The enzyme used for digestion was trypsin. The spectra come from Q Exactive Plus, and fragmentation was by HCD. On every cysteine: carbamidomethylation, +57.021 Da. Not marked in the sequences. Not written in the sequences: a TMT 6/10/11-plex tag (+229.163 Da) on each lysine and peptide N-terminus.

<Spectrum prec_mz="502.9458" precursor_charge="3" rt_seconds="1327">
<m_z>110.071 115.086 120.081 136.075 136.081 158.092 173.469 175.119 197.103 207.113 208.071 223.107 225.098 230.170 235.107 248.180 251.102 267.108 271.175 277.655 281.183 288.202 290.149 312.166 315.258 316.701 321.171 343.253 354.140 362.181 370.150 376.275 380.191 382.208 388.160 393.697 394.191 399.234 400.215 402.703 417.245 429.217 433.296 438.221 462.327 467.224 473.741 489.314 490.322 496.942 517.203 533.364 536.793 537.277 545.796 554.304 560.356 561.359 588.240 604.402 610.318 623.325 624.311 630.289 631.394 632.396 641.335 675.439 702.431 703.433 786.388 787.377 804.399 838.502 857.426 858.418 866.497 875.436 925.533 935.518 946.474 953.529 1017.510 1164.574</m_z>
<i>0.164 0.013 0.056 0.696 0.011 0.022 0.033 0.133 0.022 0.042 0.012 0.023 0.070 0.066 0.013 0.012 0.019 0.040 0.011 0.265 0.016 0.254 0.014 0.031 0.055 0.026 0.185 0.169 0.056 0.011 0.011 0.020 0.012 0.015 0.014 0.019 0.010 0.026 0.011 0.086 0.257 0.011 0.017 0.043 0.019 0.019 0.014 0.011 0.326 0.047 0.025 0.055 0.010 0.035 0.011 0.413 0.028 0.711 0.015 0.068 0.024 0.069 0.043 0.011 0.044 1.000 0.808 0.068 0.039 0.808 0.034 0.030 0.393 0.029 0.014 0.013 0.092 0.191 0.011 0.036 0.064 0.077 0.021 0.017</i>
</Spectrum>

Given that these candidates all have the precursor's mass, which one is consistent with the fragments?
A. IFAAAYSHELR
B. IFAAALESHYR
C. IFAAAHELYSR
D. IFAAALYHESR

(A)

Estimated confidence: confident, 99%
Marked peaks: b4 = 632.396, y5 = 641.335, b5 = 703.433, b3 = 561.359, imm Y = 136.075, y4 = 554.304, y6 = 804.399, b2 = 490.322, y4++ = 277.655, y3 = 417.245, y2 = 288.202, y7 = 875.436, y5++ = 321.171, b1 = 343.253, imm H = 110.071, y1 = 175.119, b6 = 866.497, y6++ = 402.703, b7 = 953.529, internal-SH = 225.098, y5-H2O = 623.325, a5 = 675.439, a4 = 604.402, whole tag = 230.170, y8 = 946.474, internal-SHE = 354.140, imm F = 120.081, a3 = 533.364, a1 = 315.258, precursor-H2O+++ = 496.942, y7++ = 438.221, y5-NH3 = 624.311, internal-AY-CO = 207.113, internal-HE = 267.108, b7-H2O = 935.518, y4-NH3 = 537.277, y6-H2O = 786.388, y5-H2O++ = 312.166, y6-NH3 = 787.377, a6 = 838.502, y3-H2O = 399.234, internal-YSHE = 517.203, b9++ = 610.318, internal-YS-CO = 223.107, internal-SH-CO = 197.103, y1-NH3 = 158.092, y9 = 1017.510, a2 = 462.327, internal-SHEL = 467.224, y6-H2O++ = 393.697, internal-YS = 251.102, y10 = 1164.574, y7-H2O = 857.426, y8++ = 473.741, internal-YSH = 388.160, internal-FAA = 290.149, internal-AY = 235.107, internal-HEL = 380.191, y7-H2O++ = 429.217, a7 = 925.533, internal-HEL-H2O = 362.181, b8++ = 545.796, internal-YSH-H2O = 370.150, y2-NH3 = 271.175, y3-NH3 = 400.215, b8-H2O++ = 536.793, y6-NH3++ = 394.191